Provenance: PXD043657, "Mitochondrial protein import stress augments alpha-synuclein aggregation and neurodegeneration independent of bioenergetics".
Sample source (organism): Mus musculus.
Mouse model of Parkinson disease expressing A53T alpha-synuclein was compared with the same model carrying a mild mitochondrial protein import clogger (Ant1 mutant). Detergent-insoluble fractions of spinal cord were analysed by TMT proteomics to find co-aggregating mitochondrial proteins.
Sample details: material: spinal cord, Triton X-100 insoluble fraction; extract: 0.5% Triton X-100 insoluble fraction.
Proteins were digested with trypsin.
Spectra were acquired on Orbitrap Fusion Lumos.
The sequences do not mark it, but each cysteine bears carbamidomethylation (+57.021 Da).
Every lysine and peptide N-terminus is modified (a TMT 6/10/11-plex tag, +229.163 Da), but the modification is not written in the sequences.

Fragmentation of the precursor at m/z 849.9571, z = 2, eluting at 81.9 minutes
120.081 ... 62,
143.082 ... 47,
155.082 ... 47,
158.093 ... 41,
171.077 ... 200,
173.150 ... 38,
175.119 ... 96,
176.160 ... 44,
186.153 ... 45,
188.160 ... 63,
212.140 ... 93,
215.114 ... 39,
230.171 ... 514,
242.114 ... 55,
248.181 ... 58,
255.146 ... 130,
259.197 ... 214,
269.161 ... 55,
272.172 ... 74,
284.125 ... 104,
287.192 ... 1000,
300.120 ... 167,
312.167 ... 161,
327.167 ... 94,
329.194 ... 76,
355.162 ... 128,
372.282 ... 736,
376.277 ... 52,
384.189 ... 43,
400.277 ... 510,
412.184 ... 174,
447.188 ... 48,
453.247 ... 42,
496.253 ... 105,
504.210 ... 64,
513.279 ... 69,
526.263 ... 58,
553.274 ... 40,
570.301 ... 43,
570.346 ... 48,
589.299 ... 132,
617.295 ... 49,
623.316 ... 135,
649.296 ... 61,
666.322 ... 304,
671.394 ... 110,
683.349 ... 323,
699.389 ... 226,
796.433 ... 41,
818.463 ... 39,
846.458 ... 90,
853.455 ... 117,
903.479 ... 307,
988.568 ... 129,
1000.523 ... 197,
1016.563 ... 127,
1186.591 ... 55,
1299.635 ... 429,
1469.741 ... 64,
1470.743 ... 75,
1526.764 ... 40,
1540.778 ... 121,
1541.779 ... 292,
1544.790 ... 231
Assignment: GLP[+15.9949]GEFGLP[+15.9949]GP[+15.9949]AGPR
Reliability: likely
Observed mass: 1697.900 Da
Explained peaks:
120.081  Imm-F
143.082  int. P[+15.9949]G-CO
155.082  int. GP
158.093  y1-NH3
171.077  int. P[+15.9949]G
175.119  y1
230.171  whole tag
242.114  int. GP[+15.9949]A
255.146  y2-NH3
259.197  a1
272.172  y2
284.125  int. P[+15.9949]GP[+15.9949]
287.192  b1
300.120  int. P[+15.9949]GE
312.167  y3-NH3
329.194  y3
355.162  int. P[+15.9949]GP[+15.9949]A
372.282  a2
400.277  b2
412.184  int. P[+15.9949]GP[+15.9949]AG
447.188  int. P[+15.9949]GEF
496.253  y5-NH3
504.210  int. P[+15.9949]GEFG
513.279  y5
553.274  y6-NH3
570.301  y6
570.346  b4
617.295  int. P[+15.9949]GEFGL
666.322  y7-NH3
671.394  a5
683.349  y7
699.389  b5
796.433  y8
818.463  a6
846.458  b6
853.455  y9
903.479  b7
988.568  a8
1000.523  y10
1016.563  b8
1186.591  y12
1299.635  y13